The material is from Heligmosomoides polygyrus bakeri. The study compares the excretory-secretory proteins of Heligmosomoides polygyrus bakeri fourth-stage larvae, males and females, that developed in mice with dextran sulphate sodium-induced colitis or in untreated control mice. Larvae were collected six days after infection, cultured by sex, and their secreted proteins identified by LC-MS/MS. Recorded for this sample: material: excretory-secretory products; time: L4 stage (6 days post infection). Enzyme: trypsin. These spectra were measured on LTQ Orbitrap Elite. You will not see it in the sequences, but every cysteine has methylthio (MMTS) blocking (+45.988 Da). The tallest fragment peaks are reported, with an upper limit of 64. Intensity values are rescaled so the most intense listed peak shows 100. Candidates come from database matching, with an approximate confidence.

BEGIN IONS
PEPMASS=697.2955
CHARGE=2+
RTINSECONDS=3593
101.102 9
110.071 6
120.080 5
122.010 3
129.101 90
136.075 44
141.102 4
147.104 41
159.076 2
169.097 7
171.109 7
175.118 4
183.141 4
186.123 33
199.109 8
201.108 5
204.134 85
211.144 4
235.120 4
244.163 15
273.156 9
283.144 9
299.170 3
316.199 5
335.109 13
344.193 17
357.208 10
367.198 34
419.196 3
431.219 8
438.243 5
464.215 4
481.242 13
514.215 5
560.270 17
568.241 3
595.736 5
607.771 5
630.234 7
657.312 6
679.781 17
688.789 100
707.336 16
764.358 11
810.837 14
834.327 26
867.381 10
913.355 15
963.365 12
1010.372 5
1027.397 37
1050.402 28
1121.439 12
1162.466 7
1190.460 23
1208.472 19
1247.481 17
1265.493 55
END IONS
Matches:
1) KGSASEFGCNYGK - 99%
Mods: only the fixed ones
Elemental formula: C58H88N16O20S2
Calculated mass: 1392.5802 Da
Order not fixed by the main ion series: none
Identified fragments:
| m/z | ion |
|---|---|
| 120.080 | F immonium |
| 129.101 | y1-H2O |
| 136.075 | Y immonium |
| 159.076 | int SA |
| 169.097 | b2-NH3 |
| 186.123 | b2 |
| 204.134 | y2 |
| 273.156 | b3 |
| 316.199 | a4 |
| 344.193 | b4 |
| 367.198 | y3 |
| 464.215 | y4-NH3 |
| 481.242 | y4 |
| 560.270 | b6 |
| 595.736 | b11++ |
| 630.234 | y5 |
| 688.789 | precursor-NH3++ |
| 707.336 | b7 |
| 764.358 | b8 |
| 834.327 | y7 |
| 913.355 | b9 |
| 963.365 | y8 |
| 1010.372 | b10-NH3 |
| 1027.397 | b10 |
| 1050.402 | y9 |
| 1121.439 | y10 |
| 1162.466 | a11 |
| 1190.460 | b11 |
| 1208.472 | y11 |
| 1247.481 | b12 |
| 1265.493 | y12 |